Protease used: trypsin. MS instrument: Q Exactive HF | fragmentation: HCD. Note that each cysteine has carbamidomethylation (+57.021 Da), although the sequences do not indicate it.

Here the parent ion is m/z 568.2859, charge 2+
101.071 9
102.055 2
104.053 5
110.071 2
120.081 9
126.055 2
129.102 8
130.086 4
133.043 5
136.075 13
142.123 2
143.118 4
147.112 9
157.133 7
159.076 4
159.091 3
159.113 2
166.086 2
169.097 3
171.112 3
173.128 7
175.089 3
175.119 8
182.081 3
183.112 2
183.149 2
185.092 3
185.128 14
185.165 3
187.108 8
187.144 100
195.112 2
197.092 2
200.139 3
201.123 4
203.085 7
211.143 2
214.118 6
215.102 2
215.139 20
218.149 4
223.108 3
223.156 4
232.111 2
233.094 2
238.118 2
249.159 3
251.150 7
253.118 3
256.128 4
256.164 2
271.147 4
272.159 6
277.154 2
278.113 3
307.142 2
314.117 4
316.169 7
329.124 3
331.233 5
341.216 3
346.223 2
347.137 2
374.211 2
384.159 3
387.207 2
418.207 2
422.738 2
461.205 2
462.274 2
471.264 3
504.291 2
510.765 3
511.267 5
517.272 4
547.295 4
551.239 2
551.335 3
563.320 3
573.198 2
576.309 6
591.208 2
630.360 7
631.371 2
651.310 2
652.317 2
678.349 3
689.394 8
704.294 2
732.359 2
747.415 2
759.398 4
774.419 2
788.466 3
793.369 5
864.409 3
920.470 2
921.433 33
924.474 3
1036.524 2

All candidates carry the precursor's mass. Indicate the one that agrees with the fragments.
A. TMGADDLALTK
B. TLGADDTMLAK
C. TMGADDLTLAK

Option B. Number of matched b and y ions: 4 for A, 11 for B and 6 for C.

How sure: very strong
Assigned peaks: 147.11 = y1; 218.15 = y2; 331.23 = y3; 462.27 = y4; 563.32 = y5; 678.35 = y6; 793.37 = y7; 864.41 = y8; 921.43 = y9; 215.14 = b2; 272.16 = b3; 129.10 = y1-H2O; 130.09 = y1-NH3; 200.14 = y2-H2O; 201.12 = y2-NH3; 187.14 = a2; 316.17 = int. MLA; 461.21 = int. DTML; 104.05 = immonium M